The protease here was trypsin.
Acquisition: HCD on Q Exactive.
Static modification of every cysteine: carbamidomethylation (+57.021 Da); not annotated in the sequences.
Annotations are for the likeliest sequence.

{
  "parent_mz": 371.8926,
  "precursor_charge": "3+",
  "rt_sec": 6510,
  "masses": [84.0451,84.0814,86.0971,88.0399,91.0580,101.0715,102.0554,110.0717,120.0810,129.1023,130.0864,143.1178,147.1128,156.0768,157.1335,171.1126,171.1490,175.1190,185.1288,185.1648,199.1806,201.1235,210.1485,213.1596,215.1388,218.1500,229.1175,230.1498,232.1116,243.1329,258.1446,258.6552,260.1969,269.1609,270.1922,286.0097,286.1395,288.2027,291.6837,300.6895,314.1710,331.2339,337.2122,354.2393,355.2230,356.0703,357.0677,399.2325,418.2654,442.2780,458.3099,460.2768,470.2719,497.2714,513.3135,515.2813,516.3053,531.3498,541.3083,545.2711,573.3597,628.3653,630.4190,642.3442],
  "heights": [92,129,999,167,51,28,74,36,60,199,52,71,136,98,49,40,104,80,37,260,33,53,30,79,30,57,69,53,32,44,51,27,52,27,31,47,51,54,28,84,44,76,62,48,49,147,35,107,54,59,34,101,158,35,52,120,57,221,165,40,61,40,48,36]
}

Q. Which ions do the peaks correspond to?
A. {"147.1128": "y1 +K", "260.1969": "y2 +I", "331.2339": "y3 +A", "460.2768": "y4 +E", "573.3597": "y5 +L", "270.1922": "b2 +RL", "399.2325": "b3 +E", "470.2719": "b4 +A", "541.3083": "b5 +A", "129.1023": "y1-H2O", "130.0864": "y1-NH3", "442.2780": "a4", "513.3135": "a5", "314.1710": "internal LEA", "84.0451": "imm E-H2O", "84.0814": "imm K-NH3", "86.0971": "imm L/I", "102.0554": "imm E"}

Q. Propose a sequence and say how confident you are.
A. RLEAALEAIK, probability 0.99

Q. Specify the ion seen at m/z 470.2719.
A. The annotation at m/z 470.2719 is b4, which stands for the first 4 residues (RLEA), charge 1+.